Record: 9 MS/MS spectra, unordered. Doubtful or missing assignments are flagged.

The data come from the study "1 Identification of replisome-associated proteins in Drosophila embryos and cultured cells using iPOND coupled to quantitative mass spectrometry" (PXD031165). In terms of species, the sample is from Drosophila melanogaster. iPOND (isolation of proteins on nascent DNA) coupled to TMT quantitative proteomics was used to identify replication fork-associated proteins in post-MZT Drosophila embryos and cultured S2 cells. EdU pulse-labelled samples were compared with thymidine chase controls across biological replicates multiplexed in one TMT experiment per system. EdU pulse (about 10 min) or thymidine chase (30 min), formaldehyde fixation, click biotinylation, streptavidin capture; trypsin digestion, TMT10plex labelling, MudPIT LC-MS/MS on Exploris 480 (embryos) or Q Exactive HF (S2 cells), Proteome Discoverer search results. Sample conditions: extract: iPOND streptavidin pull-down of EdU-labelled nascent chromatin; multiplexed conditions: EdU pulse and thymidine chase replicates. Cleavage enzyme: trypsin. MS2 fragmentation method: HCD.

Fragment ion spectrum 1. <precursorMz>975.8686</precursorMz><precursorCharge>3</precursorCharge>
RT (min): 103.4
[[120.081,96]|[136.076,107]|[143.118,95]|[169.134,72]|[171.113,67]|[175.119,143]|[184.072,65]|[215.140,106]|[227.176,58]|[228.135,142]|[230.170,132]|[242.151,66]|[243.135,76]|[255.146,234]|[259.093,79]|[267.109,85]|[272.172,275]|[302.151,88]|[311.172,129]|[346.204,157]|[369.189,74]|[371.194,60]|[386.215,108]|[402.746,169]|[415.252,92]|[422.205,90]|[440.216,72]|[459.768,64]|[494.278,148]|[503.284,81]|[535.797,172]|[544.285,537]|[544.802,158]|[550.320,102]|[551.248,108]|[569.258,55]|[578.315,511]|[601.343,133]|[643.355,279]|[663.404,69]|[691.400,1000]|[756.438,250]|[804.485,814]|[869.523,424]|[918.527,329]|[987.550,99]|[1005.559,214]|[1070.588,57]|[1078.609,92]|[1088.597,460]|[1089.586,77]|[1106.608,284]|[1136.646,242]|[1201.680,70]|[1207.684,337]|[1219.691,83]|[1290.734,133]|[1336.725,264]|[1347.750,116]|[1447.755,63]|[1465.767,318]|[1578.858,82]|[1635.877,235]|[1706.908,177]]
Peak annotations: 136.076 (imm(Y)), 143.118 (internal GL-CO), 171.113 (internal GL), 175.119 (y1), 215.140 (internal TI), 227.176 (internal LL), 228.135 (internal LN), 230.170 (cleaved tag), 242.151 (internal IAG), 243.135 (internal LE), 255.146 (y2-NH3), 259.093 (internal EE), 272.172 (y2), 369.189 (y3-NH3), 371.194 (internal AGLE), 386.215 (y3), 415.252 (b2), 544.285 (y5), 550.320 (a3), 578.315 (b3), 643.355 (y6), 663.404 (a4), 691.400 (b4), 756.438 (y7), 804.485 (b5), 869.523 (y8), 918.527 (b6), 987.550 (b7-H2O), 1005.559 (b7), 1078.609 (a8), 1088.597 (b8-H2O), 1089.586 (b8-NH3), 1106.608 (b8), 1136.646 (y11), 1201.680 (b9-H2O), 1207.684 (y12), 1219.691 (b9), 1290.734 (b10), 1336.725 (y13), 1347.750 (b11), 1447.755 (y14-H2O), 1465.767 (y14), 1578.858 (y15), 1635.877 (y16), 1706.908 (y17)
Assignment: (+229.16)-ANYLLNSTIAGLEEAD(-18.01)AVLLVGTNPR (prob. 85%)
Theoretical neutral mass: 2924.5810 Da; Neutral mass: 2924.584 Da

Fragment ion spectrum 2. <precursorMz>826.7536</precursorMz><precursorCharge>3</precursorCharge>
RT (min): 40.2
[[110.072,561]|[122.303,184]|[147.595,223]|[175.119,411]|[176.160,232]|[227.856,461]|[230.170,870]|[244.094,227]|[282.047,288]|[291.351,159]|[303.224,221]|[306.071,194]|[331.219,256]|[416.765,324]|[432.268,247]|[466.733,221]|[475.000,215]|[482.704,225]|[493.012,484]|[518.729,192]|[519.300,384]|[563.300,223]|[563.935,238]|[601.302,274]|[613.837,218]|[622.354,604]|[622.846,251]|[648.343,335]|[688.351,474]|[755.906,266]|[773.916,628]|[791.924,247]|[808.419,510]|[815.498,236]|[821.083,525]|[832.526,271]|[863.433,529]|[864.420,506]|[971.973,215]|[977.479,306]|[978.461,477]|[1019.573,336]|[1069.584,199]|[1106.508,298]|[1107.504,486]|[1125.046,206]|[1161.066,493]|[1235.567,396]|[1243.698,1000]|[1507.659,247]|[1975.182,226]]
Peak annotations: 175.119 (y1), 230.170 (cleaved tag), 303.224 (a1), 331.219 (b1), 416.765 (y5++), 432.268 (b2), 519.300 (b3), 613.837 (y9-NH3++), 622.354 (y9++), 808.419 (y12++), 815.498 (y5-NH3), 821.083 (parent-NH3+++), 832.526 (y5), 863.433 (b6), 971.973 (y15-NH3++), 978.461 (b7), 1107.504 (b8), 1235.567 (b9), 1243.698 (y9)
Assignment: (+229.16)-TTSQTDN(+0.98)EQPQGETAQK(+229.16)R (prob. 55%); else (+229.16)-TTSQ(+0.98)TDNEQPQGETAQK(+229.16)R (prob. 25%); else (+229.16)-TTSQTDNEQ(+0.98)PQGETAQK(+229.16)R (prob. 20%)
The site of the modification is ambiguous.
Organism: Drosophila melanogaster; Neutral mass: 2477.239 Da

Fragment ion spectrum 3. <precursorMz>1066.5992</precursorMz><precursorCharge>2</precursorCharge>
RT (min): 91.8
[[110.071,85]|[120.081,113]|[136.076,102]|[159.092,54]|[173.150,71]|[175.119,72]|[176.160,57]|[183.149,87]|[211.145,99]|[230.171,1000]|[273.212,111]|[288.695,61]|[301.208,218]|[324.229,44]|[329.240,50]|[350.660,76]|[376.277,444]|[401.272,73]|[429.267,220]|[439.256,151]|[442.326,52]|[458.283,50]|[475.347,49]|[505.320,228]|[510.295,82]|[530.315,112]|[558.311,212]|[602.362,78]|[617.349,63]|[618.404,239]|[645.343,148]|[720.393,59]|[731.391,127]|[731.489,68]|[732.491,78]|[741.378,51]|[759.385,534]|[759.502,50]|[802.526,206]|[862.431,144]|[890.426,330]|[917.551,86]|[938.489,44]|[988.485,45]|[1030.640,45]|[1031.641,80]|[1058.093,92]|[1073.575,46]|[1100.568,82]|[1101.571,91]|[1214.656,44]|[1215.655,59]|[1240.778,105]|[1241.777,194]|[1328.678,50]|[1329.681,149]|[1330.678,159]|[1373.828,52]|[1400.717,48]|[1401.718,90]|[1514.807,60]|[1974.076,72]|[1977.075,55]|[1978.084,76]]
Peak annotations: 183.149 (internal PL-CO), 211.145 (internal PL), 230.171 (cleaved tag), 273.212 (a1), 301.208 (b1), 324.229 (internal PLL), 376.277 (y1), 401.272 (a2), 429.267 (b2), 439.256 (internal PLLD), 505.320 (y2), 510.295 (internal PLLDA), 530.315 (a3), 558.311 (b3), 617.349 (a4), 618.404 (y3), 645.343 (b4), 731.391 (a5), 731.489 (y4), 732.491 (y4 iso1), 741.378 (b5-H2O), 759.385 (b5), 802.526 (y5), 862.431 (a6), 890.426 (b6), 917.551 (y6), 1030.640 (y7), 1031.641 (y7 iso1), 1100.568 (b8), 1101.571 (b8 iso1), 1240.778 (y9), 1241.777 (y9 iso1), 1328.678 (b10), 1329.681 (b10 iso1), 1330.678 (b10 iso2)
Assignment: (+229.16)-AQESNMPLLDAILEK(+229.16) at M+2 (prob. 99%)
Theoretical neutral mass: 2129.1808 Da; Neutral mass: 2131.184 Da (M+2 peak)

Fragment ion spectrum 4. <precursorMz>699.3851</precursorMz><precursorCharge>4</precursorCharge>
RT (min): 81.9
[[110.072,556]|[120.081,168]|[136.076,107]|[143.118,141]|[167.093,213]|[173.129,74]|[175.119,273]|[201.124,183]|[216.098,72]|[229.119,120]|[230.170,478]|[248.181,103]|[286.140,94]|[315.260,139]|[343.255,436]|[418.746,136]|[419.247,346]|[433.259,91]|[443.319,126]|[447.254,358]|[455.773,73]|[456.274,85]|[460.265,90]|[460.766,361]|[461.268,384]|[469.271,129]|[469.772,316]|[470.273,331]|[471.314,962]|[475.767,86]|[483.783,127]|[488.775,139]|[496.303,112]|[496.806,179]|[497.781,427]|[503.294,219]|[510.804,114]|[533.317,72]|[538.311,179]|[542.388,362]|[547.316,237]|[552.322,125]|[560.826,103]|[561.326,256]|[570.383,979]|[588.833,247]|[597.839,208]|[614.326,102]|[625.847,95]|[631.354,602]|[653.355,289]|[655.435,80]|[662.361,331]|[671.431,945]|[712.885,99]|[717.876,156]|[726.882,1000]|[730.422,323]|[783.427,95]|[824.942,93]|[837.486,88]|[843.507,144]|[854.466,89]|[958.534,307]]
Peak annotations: 110.072 (imm(H)), 173.129 (internal TV-CO), 175.119 (y1), 201.124 (internal TV), 216.098 (internal QS), 229.119 (internal VE), 230.170 (cleaved tag), 286.140 (internal GID), 315.260 (a1), 343.255 (b1), 443.319 (a2), 447.254 (b5++), 471.314 (b2), 488.775 (b6-H2O++), 497.781 (b6++), 503.294 (y4), 538.311 (b7-H2O++), 542.388 (a3), 547.316 (b7++), 570.383 (b3), 588.833 (b8-H2O++), 597.839 (b8++), 614.326 (y5-NH3), 631.354 (y5), 653.355 (b9-H2O++), 662.361 (b9++), 717.876 (b10-H2O++), 726.882 (b10++), 730.422 (y6), 783.427 (b11++), 824.942 (b12-H2O++), 843.507 (y7), 958.534 (y8)
Assignment: (+229.16)-LQVEH(+57.02)TVTEEITGIDLVQSQIR (prob. 70%); else (+229.16)-LQVE(+57.02)HTVTEEITGIDLVQSQIR (prob. 5%)
The site of the modification is ambiguous.
Neutral mass: 2793.511 Da

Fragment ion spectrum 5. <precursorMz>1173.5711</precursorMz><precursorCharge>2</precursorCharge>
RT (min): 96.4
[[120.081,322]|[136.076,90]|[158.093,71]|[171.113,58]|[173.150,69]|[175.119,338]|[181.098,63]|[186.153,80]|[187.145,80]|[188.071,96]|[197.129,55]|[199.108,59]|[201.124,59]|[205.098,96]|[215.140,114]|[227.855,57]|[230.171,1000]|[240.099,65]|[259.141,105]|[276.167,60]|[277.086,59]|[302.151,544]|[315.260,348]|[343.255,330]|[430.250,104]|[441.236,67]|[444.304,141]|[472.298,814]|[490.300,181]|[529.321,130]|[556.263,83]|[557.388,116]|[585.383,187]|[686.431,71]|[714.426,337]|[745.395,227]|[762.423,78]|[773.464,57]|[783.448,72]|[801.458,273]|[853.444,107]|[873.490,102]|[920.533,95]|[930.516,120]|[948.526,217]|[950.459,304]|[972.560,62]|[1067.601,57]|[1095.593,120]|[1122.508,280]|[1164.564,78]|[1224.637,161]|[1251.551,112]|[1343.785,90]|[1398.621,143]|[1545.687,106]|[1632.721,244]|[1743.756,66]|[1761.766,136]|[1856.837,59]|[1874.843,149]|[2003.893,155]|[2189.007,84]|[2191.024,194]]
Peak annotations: 120.081 (imm(F)), 158.093 (y1-NH3), 175.119 (y1), 187.145 (internal TL-CO), 197.129 (internal TL-H2O), 215.140 (internal TL), 230.171 (cleaved tag), 259.141 (y2-NH3), 276.167 (y2), 315.260 (a1), 343.255 (b1), 444.304 (a2), 472.298 (b2), 490.300 (y4), 557.388 (a3), 585.383 (b3), 686.431 (a4), 714.426 (b4), 773.464 (a5), 783.448 (b5-H2O), 801.458 (b5), 853.444 (y7), 920.533 (a6), 930.516 (b6-H2O), 948.526 (b6), 950.459 (y8), 1067.601 (a7), 1095.593 (b7), 1122.508 (y10), 1164.564 (parent-H2O++), 1224.637 (b8), 1251.551 (y11), 1398.621 (y12), 1545.687 (y13), 1632.721 (y14), 1743.756 (y15-H2O), 1761.766 (y15), 1856.837 (b14), 1874.843 (y16), 2003.893 (y17)
Assignment: (+229.16)-IEIESFFEGDD(-18.01)FSETLTR (prob. 85%)
Theoretical neutral mass: 2345.1266 Da; Organism: Drosophila melanogaster; Neutral mass: 2345.128 Da

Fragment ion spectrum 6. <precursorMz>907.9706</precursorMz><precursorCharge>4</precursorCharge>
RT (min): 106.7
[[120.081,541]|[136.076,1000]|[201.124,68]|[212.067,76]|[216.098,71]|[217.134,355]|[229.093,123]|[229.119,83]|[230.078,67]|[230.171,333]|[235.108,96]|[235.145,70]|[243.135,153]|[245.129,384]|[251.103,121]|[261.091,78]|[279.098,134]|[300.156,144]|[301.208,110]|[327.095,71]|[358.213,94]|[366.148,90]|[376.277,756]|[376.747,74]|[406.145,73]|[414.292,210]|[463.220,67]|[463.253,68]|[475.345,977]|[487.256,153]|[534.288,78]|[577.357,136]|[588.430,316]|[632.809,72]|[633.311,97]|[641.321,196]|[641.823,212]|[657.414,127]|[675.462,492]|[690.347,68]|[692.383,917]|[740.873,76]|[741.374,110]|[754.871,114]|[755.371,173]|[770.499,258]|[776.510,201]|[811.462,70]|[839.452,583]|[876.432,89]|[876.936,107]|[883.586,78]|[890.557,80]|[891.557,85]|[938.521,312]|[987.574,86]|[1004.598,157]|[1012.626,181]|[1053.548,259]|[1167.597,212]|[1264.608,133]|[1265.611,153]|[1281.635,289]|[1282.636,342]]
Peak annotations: 120.081 (imm(F)), 136.076 (imm(Y)), 201.124 (internal SI), 216.098 (internal NT), 217.134 (internal PF-CO), 229.093 (internal NN), 229.119 (internal ID), 230.078 (internal DN), 230.171 (cleaved tag), 235.108 (internal YA), 243.135 (internal IE), 245.129 (internal PF), 251.103 (internal YD-CO), 261.091 (internal EM), 279.098 (internal YD), 300.156 (internal AID), 301.208 (b1), 358.213 (internal PFI), 366.148 (internal MYA), 376.277 (y1), 414.292 (b2), 463.220 (internal YAID), 475.345 (y2), 487.256 (internal PFIE), 577.357 (b3), 588.430 (y3), 675.462 (y4), 692.383 (b4), 776.510 (y5), 811.462 (a5), 839.452 (b5), 890.557 (y6), 891.557 (y6 iso1), 938.521 (b6), 987.574 (y7-NH3), 1004.598 (y7), 1053.548 (b7), 1167.597 (b8), 1264.608 (b9-NH3), 1265.611 (b9-NH3 iso1), 1281.635 (b9), 1282.636 (b9 iso1)
Assignment: (+229.16)-ALYDFVDNNPFIEMYAIDYVNNTSIVK(+229.16) at M+2 (prob. 99%)
Theoretical neutral mass: 3625.8420 Da; Organism: Drosophila melanogaster; Neutral mass: 3627.853 Da (M+2 peak)

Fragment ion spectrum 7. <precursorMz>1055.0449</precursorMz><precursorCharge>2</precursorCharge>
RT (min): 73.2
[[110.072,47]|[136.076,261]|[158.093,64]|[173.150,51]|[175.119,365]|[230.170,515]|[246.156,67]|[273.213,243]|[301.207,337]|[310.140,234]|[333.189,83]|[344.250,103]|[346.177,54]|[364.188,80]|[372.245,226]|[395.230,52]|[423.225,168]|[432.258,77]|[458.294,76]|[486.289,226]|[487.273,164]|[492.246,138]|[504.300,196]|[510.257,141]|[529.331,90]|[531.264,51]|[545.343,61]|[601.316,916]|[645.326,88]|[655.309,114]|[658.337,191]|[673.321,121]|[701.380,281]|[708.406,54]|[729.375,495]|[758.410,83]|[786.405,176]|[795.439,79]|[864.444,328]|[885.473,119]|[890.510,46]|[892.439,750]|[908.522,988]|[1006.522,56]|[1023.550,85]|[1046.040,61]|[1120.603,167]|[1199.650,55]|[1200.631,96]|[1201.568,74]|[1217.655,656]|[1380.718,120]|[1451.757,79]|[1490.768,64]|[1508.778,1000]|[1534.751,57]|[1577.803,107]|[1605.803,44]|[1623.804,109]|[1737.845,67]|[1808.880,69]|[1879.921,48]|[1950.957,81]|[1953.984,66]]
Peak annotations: 136.076 (imm(Y)), 158.093 (y1-NH3), 175.119 (y1), 230.170 (cleaved tag), 246.156 (y2), 273.213 (a1), 301.207 (b1), 310.140 (internal PPD), 333.189 (y3), 344.250 (a2), 346.177 (internal LSY-H2O), 364.188 (internal LSY), 372.245 (b2), 423.225 (internal PPDL), 432.258 (y4), 458.294 (a3), 486.289 (b3), 510.257 (internal PPDLS), 545.343 (y5), 601.316 (b4), 658.337 (b5), 673.321 (internal PPDLSY), 701.380 (a6), 708.406 (y6), 729.375 (b6), 795.439 (y7), 864.444 (a7), 890.510 (y8-H2O), 892.439 (b7), 908.522 (y8), 1006.522 (y9-NH3), 1023.550 (y9), 1046.040 (parent-H2O++), 1120.603 (y10), 1199.650 (y11-H2O), 1200.631 (y11-NH3), 1201.568 (b10), 1217.655 (y11), 1380.718 (y12), 1451.757 (y13), 1490.768 (y14-H2O), 1508.778 (y14), 1605.803 (y15-H2O), 1623.804 (y15), 1737.845 (y16), 1808.880 (y17)
Assignment: (+229.16)-AANN(+0.98)GAYPPDLSYIVSAR (prob. 99%)
Theoretical neutral mass: 2108.0741 Da; Organism: Drosophila melanogaster; Neutral mass: 2108.075 Da

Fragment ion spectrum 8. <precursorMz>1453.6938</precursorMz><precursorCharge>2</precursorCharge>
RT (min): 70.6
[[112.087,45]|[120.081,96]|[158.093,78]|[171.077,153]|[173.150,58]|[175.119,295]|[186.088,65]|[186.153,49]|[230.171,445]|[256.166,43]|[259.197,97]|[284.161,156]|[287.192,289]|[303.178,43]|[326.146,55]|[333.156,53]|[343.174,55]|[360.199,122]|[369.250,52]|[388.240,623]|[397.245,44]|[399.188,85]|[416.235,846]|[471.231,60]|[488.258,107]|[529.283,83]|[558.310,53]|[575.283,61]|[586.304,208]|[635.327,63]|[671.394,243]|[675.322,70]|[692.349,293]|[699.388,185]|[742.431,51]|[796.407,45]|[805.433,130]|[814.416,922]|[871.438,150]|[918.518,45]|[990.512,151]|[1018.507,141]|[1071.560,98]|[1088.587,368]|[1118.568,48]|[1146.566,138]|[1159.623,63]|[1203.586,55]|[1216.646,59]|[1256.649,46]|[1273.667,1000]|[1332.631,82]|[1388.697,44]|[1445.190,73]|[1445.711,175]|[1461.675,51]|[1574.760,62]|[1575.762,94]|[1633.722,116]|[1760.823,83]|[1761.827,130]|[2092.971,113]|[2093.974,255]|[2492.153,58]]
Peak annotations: 112.087 (imm(R-NH3)), 120.081 (imm(F)), 158.093 (y1-NH3), 171.077 (internal P(+15.99)G), 175.119 (y1), 186.088 (internal QG), 230.171 (cleaved tag), 259.197 (a1), 284.161 (internal P(+15.99)GL), 287.192 (b1), 303.178 (y2), 333.156 (internal GFQ), 343.174 (y3-NH3), 360.199 (y3), 388.240 (a2), 397.245 (internal P(+15.99)GLI), 399.188 (internal P(+15.99)GLD), 416.235 (b2), 471.231 (y4-NH3), 488.258 (y4), 529.283 (b3), 558.310 (a4), 586.304 (b4), 635.327 (y5), 671.394 (a5), 675.322 (y6-NH3), 692.349 (y6), 699.388 (b5), 796.407 (b6-H2O), 805.433 (y7), 814.416 (b6), 871.438 (b7), 918.518 (y8), 990.512 (a8), 1018.507 (b8), 1071.560 (y10-NH3), 1088.587 (y10), 1118.568 (a9), 1146.566 (b9), 1159.623 (y11), 1203.586 (b10), 1216.646 (y12), 1256.649 (y13-NH3), 1273.667 (y13), 1332.631 (b11), 1388.697 (y14), 1445.190 (parent-NH3++), 1445.711 (y15), 1461.675 (b12), 1574.760 (y16), 1575.762 (y16 iso1), 1633.722 (b14), 1760.823 (y18), 1761.827 (y18 iso1), 2092.971 (y21), 2093.974 (y21 iso1)
Assignment: (+229.16)-GEP(+15.99)GLDGFQGEEGDGGAP(+15.99)GLIGFQGQR (prob. 75%)
Neutral mass: 2905.373 Da

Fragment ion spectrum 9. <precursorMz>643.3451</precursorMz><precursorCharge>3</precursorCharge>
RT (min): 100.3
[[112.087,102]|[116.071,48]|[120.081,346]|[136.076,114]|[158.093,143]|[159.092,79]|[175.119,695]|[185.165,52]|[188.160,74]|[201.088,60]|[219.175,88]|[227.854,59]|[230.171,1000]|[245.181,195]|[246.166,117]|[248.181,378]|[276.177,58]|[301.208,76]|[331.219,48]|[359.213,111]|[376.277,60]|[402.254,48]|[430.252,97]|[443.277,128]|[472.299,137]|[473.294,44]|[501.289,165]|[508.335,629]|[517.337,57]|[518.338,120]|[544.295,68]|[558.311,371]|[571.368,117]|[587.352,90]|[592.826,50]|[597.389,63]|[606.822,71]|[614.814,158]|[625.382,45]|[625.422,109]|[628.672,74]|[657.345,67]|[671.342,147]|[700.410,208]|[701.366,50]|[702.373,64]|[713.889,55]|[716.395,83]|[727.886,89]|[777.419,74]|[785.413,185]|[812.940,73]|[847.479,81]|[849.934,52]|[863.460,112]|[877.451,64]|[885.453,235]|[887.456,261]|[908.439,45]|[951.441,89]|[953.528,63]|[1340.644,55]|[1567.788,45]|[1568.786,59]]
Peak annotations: 112.087 (imm(R-NH3)), 120.081 (imm(F)), 158.093 (y1-NH3), 175.119 (y1), 230.171 (cleaved tag), 331.219 (a1), 359.213 (b1), 472.299 (b2), 571.368 (b3), 587.352 (y5), 614.814 (y10++), 700.410 (b4), 716.395 (y6), 785.413 (y13++), 847.479 (b5), 951.441 (y8-NH3), 1340.644 (y11-NH3)
Assignment: (+229.16)-ELVEFLTEEIVAER and a sodium ion in place of a proton (+21.982 Da), position not fixed by the fragments (prob. 90%)
Neutral mass: 1927.013 Da